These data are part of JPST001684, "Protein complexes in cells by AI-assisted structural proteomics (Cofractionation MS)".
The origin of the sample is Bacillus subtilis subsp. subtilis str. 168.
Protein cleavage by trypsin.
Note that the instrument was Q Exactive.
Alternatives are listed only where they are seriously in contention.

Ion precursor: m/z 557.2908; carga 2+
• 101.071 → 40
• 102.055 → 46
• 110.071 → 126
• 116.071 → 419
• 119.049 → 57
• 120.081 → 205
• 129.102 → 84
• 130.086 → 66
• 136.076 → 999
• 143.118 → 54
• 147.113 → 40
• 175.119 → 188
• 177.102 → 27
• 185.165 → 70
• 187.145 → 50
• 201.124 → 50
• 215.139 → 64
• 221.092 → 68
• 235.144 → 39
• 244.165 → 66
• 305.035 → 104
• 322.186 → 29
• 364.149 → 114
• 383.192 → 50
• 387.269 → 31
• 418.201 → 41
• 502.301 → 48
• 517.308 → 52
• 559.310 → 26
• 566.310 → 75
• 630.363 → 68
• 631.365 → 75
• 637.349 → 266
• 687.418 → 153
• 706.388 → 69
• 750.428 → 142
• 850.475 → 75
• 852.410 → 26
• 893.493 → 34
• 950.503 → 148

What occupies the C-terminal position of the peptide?
That is arginine (R).

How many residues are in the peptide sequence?
Peptide length = 9 residues.

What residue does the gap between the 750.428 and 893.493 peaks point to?
The peaks are 143.065 apart, matching glutamate (E) with methylation with residue mass 143.058.

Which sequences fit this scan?
* YGE(me)IAMIFR (confidence 90%)

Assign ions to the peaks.
175.119,y1
322.186,y2
566.310,y4
637.349,y5
750.428,y6
893.493,y7
950.503,y8
221.092,b2
364.149,b3
120.081,immonium F
136.076,immonium Y

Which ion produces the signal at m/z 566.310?
You are looking at y4 at m/z 566.310, which corresponds to the last 4 residues (MIFR), charge 1+.

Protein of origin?
6-phosphogluconate dehydrogenase, NADP(+)-dependent, decarboxylating (gndA, P80859), residues 354 to 362.